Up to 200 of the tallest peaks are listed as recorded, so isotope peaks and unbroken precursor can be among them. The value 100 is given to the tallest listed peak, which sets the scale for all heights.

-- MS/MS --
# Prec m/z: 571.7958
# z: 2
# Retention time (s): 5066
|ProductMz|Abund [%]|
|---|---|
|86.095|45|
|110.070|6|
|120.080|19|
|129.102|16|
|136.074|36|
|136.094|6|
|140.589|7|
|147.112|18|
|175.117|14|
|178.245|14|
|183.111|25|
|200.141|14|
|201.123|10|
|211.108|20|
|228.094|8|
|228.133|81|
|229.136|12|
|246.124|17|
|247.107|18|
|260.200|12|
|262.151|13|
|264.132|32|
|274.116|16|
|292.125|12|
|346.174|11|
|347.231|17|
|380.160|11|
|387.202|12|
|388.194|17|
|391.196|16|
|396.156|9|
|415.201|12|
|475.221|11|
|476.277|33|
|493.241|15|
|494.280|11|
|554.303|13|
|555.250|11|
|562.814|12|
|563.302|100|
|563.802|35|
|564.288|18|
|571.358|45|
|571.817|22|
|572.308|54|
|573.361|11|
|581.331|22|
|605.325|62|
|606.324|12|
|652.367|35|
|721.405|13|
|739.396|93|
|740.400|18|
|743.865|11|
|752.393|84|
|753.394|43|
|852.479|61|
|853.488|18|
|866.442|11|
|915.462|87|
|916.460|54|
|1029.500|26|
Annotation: 175.117 y1 +R | 262.151 y2 +S | 476.277 y4 +TI | 605.325 y5 +E | 752.393 y6 +F | 915.462 y7 +Y | 1029.500 y8 +N | 228.133 b2 +LN | 391.196 b3 +Y | 211.108 b2-NH3 | 200.141 a2 | 183.111 internal-IS-H2O | 201.123 internal-IS | 86.095 imm(L/I) | 120.080 imm(F) | 136.074 imm(Y) | 229.136 b2 isotope | 606.324 y5 isotope | 753.394 y6 isotope | 916.460 y7 isotope
Peptide call: LNYFETISR
Estimated probability: 99%
Chemical formula: C52H79N13O16
Error: +0.2 ppm
Matched intensity: 44%
Backbone bonds with an ion: 7 of 8
Order not fixed by the main ion series: T6-I7

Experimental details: Yeast (Saccharomyces cerevisiae) strains expressing HA-tagged Tom40 or a Tom40-18 variant were compared with a pdr5-deletion strain carrying the empty p426-ADH vector, four replicates each. The design likely probes proteins associated with the mitochondrial outer membrane translocase Tom40. The sample: organism: Saccharomyces cerevisiae. Enzymatic digestion was performed using trypsin. Precursors were fragmented using HCD.